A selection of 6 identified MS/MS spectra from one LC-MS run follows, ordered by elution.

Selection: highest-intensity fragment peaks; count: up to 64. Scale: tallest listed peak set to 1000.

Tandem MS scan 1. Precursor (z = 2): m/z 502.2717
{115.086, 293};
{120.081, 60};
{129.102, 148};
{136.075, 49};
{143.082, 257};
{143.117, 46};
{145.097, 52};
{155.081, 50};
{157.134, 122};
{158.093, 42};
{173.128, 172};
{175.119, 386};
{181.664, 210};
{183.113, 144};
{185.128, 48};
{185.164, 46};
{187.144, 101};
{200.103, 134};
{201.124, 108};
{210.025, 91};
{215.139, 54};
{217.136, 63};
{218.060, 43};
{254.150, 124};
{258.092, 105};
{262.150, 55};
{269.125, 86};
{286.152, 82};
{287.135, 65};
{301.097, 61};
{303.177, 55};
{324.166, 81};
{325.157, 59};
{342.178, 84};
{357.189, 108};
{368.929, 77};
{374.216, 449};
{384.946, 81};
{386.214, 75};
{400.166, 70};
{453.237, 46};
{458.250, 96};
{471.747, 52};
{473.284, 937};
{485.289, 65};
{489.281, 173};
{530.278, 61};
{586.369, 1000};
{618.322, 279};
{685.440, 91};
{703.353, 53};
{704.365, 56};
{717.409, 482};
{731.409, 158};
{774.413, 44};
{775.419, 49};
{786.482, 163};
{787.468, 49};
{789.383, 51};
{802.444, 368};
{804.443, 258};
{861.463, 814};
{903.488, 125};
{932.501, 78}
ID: AAGSMIVAQR - 99%
Annotation:
a2 115.086
b2 143.082
y1-NH3 158.093
y1 175.119
b3 200.103
b4-H2O 269.125
y2-NH3 286.152
b4 287.135
y2 303.177
y3-NH3 357.189
y3 374.216
b5-H2O 400.166
y4 473.284
y5 586.369
y6 717.409
y7 804.443
y8 861.463
y9 932.501
Probable second peptide in the scan: VTALESQVR, charge 2, m/z 501.78; its peaks: b2 201.124, y4 489.281, y5 618.322, y6 731.409, y7 802.444, y8 903.488

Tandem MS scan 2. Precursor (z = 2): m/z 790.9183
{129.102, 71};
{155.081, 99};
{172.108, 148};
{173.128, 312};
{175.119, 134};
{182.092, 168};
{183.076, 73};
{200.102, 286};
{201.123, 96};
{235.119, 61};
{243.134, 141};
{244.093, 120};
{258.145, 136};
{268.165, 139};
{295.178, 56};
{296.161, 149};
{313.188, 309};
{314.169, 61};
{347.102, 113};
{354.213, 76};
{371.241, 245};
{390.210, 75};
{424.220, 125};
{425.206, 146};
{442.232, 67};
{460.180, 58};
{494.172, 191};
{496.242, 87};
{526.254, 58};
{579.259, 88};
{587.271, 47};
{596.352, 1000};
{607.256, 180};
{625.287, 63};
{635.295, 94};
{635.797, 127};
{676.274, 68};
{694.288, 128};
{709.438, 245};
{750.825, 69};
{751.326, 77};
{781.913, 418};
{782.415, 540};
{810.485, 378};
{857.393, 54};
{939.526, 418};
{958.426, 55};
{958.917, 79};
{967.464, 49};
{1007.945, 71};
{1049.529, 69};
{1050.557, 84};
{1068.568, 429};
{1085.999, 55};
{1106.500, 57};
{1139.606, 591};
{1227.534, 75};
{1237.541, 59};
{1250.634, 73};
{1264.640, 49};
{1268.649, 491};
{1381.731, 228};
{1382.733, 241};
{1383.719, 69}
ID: QAIEAEETLPQPVR - 99%
Annotation:
a2 172.108
y1 175.119
b2-H2O 182.092
b2-NH3 183.076
b2 200.102
int IE 243.134
b3-H2O 295.178
b3-NH3 296.161
b3 313.188
int AIE 314.169
y3-NH3 354.213
y3 371.241
b4-H2O 424.220
b4-NH3 425.206
b4 442.232
b5-NH3 496.242
y5 596.352
b6-NH3 625.287
y6 709.438
precursor-H2O^2+ 781.913
precursor-H2O^2+ isotope 782.415
y7 810.485
y8 939.526
y9-H2O 1050.557
y9 1068.568
y10 1139.606
y11-H2O 1250.634
y11 1268.649
y12 1381.731
y12 isotope 1382.733

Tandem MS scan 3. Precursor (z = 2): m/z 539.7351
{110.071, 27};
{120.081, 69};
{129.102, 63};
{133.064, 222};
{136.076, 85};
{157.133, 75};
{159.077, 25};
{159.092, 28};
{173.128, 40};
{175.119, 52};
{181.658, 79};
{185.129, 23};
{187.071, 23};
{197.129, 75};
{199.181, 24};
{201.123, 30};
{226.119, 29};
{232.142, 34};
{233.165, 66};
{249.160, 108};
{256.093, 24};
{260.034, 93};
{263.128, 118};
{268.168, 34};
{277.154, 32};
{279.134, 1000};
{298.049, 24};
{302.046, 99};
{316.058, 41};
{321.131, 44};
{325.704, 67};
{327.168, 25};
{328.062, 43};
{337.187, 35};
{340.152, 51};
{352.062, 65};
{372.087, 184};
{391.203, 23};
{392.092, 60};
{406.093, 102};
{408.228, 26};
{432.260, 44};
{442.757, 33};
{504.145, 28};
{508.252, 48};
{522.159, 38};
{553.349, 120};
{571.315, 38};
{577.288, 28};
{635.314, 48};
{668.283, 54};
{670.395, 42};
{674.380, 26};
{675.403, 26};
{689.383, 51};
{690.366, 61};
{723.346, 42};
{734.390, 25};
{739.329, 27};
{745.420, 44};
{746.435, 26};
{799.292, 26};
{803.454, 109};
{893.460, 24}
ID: (-17.03)-QLDAEFC(+57.02)GR - 90%
Annotation:
imm(F) 120.081
y1 175.119
a2 197.129
y2 232.142
b3 340.152
y5 668.283
y6 739.329

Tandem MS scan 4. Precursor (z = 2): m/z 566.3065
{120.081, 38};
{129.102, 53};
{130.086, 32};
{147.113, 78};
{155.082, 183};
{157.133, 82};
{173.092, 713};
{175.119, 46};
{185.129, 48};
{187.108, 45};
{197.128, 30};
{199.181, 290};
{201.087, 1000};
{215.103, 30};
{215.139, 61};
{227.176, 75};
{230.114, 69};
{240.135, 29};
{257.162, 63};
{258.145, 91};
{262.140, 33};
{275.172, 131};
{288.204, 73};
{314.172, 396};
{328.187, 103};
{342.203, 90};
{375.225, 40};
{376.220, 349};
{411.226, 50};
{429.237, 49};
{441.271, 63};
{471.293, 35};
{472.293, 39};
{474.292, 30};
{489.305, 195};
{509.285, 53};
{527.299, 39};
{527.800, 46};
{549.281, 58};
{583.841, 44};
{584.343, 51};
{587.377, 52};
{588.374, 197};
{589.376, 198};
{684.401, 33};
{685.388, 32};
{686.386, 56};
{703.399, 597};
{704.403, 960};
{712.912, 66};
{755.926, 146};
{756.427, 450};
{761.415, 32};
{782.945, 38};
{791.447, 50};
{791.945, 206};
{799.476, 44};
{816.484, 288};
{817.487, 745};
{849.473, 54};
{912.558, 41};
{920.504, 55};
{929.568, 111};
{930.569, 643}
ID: NPADFLVLDK - 90%
Annotation:
imm(F) 120.081
y1-H2O 129.102
y1-NH3 130.086
y1 147.113
y2 262.140
y3 375.225
y4 474.292
y9^2+ 509.285
y5 587.377
y7 849.473
y8 920.504
Probable second peptide in the scan: AELIDVLTQK, charge 2, m/z 565.33; its peaks: b2 201.087, y2 275.172, b3 314.172, y3 376.220, y4 489.305, y5 588.374, y6 703.399, y7 816.484, y8 929.568

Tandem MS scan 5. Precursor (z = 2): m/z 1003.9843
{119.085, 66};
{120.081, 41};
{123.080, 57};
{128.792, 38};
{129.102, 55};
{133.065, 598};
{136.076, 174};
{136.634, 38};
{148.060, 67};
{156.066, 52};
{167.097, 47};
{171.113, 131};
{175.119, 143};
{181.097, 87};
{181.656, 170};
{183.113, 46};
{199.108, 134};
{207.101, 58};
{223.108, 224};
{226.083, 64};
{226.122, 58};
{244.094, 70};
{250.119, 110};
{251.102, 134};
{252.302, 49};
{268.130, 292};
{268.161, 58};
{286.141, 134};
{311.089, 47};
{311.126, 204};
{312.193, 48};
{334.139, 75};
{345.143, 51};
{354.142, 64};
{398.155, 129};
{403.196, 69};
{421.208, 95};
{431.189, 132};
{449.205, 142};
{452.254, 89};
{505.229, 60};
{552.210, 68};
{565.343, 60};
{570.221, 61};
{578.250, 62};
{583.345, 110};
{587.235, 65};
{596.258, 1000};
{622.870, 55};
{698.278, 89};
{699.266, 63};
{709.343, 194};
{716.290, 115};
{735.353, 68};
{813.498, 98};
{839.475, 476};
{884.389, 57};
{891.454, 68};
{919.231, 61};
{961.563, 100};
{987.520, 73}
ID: ENQTDQPASTILLPTSYE - 90%
Annotation:
imm(Y) 136.076
y1 148.060
b2-H2O 226.083
b2 244.094
int PTS-H2O 268.130
int PTS 286.141
y2 311.126
int LPT 312.193
int QTD 345.143
b3-H2O 354.142
y3 398.155
int PTSY 449.205
b5-H2O 570.221
y5-H2O 578.250
int PASTIL 583.345
y5 596.258
b6-H2O 698.278
b6-NH3 699.266
y6 709.343
b6 716.290
b8 884.389

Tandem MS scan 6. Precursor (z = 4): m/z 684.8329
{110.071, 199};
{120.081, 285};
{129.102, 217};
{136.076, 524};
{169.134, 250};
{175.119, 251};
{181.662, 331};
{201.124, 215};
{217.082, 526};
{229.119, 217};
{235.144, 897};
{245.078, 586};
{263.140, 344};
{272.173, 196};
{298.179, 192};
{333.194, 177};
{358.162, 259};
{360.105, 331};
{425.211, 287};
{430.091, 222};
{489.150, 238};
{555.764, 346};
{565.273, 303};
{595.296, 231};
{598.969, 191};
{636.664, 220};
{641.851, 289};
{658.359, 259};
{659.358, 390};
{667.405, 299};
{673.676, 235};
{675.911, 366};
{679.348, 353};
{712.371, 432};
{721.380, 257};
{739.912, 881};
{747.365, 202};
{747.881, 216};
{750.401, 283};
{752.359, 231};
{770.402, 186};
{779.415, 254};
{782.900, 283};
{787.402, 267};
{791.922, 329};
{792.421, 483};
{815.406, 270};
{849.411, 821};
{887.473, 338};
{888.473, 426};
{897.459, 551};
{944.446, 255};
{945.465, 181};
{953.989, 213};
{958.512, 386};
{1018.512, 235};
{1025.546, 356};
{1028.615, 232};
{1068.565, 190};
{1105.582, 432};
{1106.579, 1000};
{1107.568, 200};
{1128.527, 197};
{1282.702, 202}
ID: DEDELVELTQAHLASVHPGLEYDR - 99%
Annotation:
imm(H) 110.071
imm(Y) 136.076
y1 175.119
a2 217.082
b2 245.078
int DEL 358.162
b3 360.105
y7^2+ 425.211
b4 489.150
y18^3+ 679.348
y19^3+ 712.371
b13^2+ 747.365
y6 752.359
y14^2+ 782.900
y7 849.411
y16^2+ 897.459
y17^2+ 953.989
y18^2+ 1018.512
Probable second peptide in the scan: VRDTNTGAETTLPVTGVFVAIGHEPR, charge 4, m/z 685.11; its peaks: y2 272.173, y5 595.296, y7 779.415, b8 815.406, b9 944.446, y12 1282.702

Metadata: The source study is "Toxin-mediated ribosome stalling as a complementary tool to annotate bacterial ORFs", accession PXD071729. The origin of the sample is Mycobacterium tuberculosis H37Rv. The protein sample was treated with trypsin for digestion. Instrument of acquisition: Orbitrap Eclipse.